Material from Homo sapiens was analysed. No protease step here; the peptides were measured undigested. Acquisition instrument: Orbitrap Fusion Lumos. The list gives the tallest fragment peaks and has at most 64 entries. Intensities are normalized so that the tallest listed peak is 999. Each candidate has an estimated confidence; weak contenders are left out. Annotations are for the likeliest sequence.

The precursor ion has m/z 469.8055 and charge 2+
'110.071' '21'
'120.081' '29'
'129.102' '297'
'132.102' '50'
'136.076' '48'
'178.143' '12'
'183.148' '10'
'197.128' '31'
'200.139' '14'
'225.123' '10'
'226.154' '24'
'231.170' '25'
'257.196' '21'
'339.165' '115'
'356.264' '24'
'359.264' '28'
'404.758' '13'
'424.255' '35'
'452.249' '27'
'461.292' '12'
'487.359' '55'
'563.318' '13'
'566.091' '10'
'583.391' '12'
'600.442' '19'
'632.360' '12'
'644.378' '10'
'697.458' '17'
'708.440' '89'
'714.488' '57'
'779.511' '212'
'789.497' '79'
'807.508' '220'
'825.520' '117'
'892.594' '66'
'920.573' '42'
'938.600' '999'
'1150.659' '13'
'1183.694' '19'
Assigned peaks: p+ = 938.600 | b_7+ = 807.508 | a_7+ = 779.511 | b_3+ = 339.165 | b_6+ = 708.440 | b_7-H2O+ = 789.497 | y_6+ = 714.488 | y_4+ = 487.359 | y_1+ = 132.102 | a_4+ = 424.255 | a_2+ = 197.128 | y_3+ = 359.264 | b_4+ = 452.249 | y_2+ = 231.170 | internal KKV = 356.264 | y_5+ = 600.442 | y_6-NH3+ = 697.458 | b_5-NH3+ = 563.318 | p-NH3++ = 461.292 | b_2+ = 225.123
Sequences that fit: {"(pyro)-QLNLKKVL": "near certain, 99%"}
Modified residues: cyclisation to pyroglutamate on the N-terminus
Monoisotopic mass: 937.5961 Da
Explained intensity: 73%
Backbone bonds with an ion: 6 of 7
Taxon: Homo sapiens
Observed mass: 937.596 Da
Residues the ladder does not order: Q1-L2